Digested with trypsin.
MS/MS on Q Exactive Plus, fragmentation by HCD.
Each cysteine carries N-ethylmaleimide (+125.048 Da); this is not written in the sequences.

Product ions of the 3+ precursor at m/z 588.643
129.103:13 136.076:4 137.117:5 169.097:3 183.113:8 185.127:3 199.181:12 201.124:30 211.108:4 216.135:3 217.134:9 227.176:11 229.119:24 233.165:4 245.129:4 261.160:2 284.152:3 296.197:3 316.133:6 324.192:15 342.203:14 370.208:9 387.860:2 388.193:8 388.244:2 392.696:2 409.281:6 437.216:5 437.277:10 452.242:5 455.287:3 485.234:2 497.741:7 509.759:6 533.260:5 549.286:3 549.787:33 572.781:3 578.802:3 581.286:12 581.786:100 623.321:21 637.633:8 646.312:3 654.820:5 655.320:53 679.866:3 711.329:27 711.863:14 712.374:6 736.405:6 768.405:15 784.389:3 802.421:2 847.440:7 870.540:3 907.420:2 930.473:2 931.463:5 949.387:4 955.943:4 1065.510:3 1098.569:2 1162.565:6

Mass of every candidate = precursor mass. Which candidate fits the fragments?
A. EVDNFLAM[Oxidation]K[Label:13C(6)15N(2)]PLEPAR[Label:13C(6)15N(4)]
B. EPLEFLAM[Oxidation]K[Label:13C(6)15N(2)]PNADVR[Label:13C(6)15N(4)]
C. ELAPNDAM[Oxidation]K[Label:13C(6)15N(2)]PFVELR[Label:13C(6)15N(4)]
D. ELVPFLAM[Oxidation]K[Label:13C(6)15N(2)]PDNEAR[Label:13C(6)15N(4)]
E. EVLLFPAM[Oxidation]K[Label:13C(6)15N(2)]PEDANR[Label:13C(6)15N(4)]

E, which is EVLLFPAM[Oxidation]K[Label:13C(6)15N(2)]PEDANR[Label:13C(6)15N(4)]. Matches (b and y ions) = 3 for A, 1 for B, 3 for C, 8 for D and 16 for E.

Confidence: very strong, 99%
Fragment matches: 185.127 [y1] | 370.208 [y3] | 485.234 [y4] | 711.329 [y6] | 847.440 [y7] | 497.741 [y8^2+] | 1065.510 [y9] | 533.260 [y9^2+] | 1162.565 [y10] | 581.786 [y10^2+] | 655.320 [y11^2+] | 711.863 [y12^2+] | 768.405 [y13^2+] | 229.119 [b2] | 342.203 [b3] | 455.287 [b4] | 930.473 [y8-CH4SO] | 1098.569 [y10-CH4SO] | 549.787 [y10-CH4SO^2+] | 572.781 [y10-H2O^2+] | 623.321 [y11-CH4SO^2+] | 646.312 [y11-H2O^2+] | 679.866 [y12-CH4SO^2+] | 736.405 [y13-CH4SO^2+] | 211.108 [b2-H2O] | 324.192 [b3-H2O] | 437.277 [b4-H2O] | 201.124 [a2] | 169.097 [internal-PA] | 199.181 [internal-LL-CO] | 217.134 [internal-FP-CO] | 227.176 [internal-LL] | 233.165 [internal-LF-CO] | 245.129 [internal-FP] | 261.160 [internal-LF] | 284.152 [internal-M[Oxidation]K[Label:13C(6)15N(2)]] | 316.133 [internal-PAM[Oxidation]] | 452.242 [internal-PAM[Oxidation]K[Label:13C(6)15N(2)]]